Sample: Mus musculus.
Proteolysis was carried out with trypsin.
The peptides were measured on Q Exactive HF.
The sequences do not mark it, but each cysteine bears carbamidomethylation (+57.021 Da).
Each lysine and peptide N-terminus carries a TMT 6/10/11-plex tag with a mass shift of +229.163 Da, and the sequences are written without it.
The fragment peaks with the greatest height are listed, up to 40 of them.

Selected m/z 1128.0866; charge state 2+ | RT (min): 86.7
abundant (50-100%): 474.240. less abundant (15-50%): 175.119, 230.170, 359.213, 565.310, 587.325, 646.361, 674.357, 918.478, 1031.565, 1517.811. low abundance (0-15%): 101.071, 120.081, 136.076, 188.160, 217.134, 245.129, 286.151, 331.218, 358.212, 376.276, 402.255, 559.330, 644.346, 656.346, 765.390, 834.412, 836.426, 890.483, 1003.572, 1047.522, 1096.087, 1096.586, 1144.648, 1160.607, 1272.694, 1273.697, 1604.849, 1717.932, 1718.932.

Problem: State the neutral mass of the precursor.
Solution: Computed: 2254.159 Da. Method: (m/z − 1.00728) × 2.

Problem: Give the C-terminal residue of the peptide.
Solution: R, arginine.

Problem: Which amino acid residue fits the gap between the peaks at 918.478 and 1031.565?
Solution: Subtraction gives 113.087, which matches the residue mass of leucine or isoleucine (L/I) (113.084).

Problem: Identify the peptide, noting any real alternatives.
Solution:
1. EDLSPFIIQM[+15.9949]AAEYVQR | firm

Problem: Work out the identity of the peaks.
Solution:
101.07	Imm-Q
120.08	Imm-F
136.08	Imm-Y
175.12	y1+
217.13	internal-PF-CO
230.17	tag ion
245.13	internal-PF
286.15	y2-NH3+
331.22	a1+
358.21	internal-PFI
359.21	b1+
474.24	b2+
559.33	a3+
565.31	y4+
587.33	b3+
646.36	a4+
656.35	b4-H2O+
674.36	b4+
765.39	y6+
836.43	y7+
890.48	a6+
918.48	b6+
1003.57	a7+
1031.57	b7+
1047.52	y9-CH4SO+
1096.09	precursor-CH4SO++
1096.59	precursor-CH4SO++ isotope
1144.65	b8+
1160.61	y10-CH4SO+
1272.69	b9+
1273.70	y11-CH4SO+
1517.81	y13-CH4SO+
1604.85	y14-CH4SO+
1717.93	y15-CH4SO+
1718.93	y15-CH4SO+ isotope

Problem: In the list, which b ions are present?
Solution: b1, b2, b3, b4, b6, b7, b8 and b9.

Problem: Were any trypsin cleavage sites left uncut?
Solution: No site was missed.

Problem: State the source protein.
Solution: Nidogen-1 (Nid1, P10493), residues 124 to 140.

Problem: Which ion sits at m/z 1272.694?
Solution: The annotation at m/z 1272.694 is b9+, which stands for the first 9 residues (EDLSPFIIQ), charge 1+.